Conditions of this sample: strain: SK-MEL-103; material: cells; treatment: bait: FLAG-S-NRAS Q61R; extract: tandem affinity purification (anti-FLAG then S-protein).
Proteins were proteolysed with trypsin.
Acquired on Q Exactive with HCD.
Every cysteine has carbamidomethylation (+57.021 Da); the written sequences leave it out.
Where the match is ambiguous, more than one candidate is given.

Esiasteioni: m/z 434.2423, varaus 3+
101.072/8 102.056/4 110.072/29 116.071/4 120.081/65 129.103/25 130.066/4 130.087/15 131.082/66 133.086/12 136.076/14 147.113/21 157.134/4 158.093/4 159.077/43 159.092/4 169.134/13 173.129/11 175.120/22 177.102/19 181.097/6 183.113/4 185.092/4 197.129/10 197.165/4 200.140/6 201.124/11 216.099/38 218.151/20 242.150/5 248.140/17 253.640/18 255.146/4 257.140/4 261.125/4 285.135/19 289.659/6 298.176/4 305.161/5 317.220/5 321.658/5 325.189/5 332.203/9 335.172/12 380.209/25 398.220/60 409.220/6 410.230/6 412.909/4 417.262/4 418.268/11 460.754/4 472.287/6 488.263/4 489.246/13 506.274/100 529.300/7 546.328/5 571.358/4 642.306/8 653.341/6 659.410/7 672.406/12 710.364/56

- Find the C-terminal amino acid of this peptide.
  Lysine (K)

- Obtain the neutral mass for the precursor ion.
  The expression (m/z − 1.00728) × 3 evaluates to 1299.705 Da.

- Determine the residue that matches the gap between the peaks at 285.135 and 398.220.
  Observed difference: 113.085. Matching residue: leucine or isoleucine (L/I). Residue mass: 113.084.

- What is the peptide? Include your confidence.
  HFLPM[+15.9949]LQTVAK
Est. probability: 0.99

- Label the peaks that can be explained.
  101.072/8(immonium Q) 102.056/4(?) 110.072/29(immonium H) 116.071/4(?) 120.081/65(immonium F) 129.103/25(y_1-H2O) 130.066/4(?) 130.087/15(y_1-NH3) 131.082/66(?) 133.086/12(?) 136.076/14(?) 147.113/21(y_1) 157.134/4(?) 158.093/4(?) 159.077/43(?) 159.092/4(?) 169.134/13(?) 173.129/11(?) 175.120/22(?) 177.102/19(?) 181.097/6(?) 183.113/4(?) 185.092/4(?) 197.129/10(?) 197.165/4(?) 200.140/6(y_2-H2O) 201.124/11(y_2-NH3) 216.099/38(?) 218.151/20(y_2) 242.150/5(?) 248.140/17(b_4++) 253.640/18(?) 255.146/4(?) 257.140/4(a_2) 261.125/4(?) 285.135/19(b_2) 289.659/6(?) 298.176/4(?) 305.161/5(?) 317.220/5(y_3) 321.658/5(b_5++) 325.189/5(?) 332.203/9(?) 335.172/12(?) 380.209/25(b_3-H2O) 398.220/60(b_3) 409.220/6(?) 410.230/6(?) 412.909/4(precursor-CH4SO+++) 417.262/4(?) 418.268/11(y_4) 460.754/4(?) 472.287/6(?) 488.263/4(?) 489.246/13(?) 506.274/100(?) 529.300/7(y_5-NH3) 546.328/5(y_5) 571.358/4(?) 642.306/8(b_5) 653.341/6(?) 659.410/7(y_6) 672.406/12(?) 710.364/56(?)

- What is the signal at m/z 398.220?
  mz=398.220; ion=b_3; description=the first 3 residues (HFL), charge 1+

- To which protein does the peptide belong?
  Myosin light polypeptide 6 (MYL6, P60660), residues 69 to 79.

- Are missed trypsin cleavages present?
  Count: 0.

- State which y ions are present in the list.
  y1, y2, y3, y4, y5 and y6.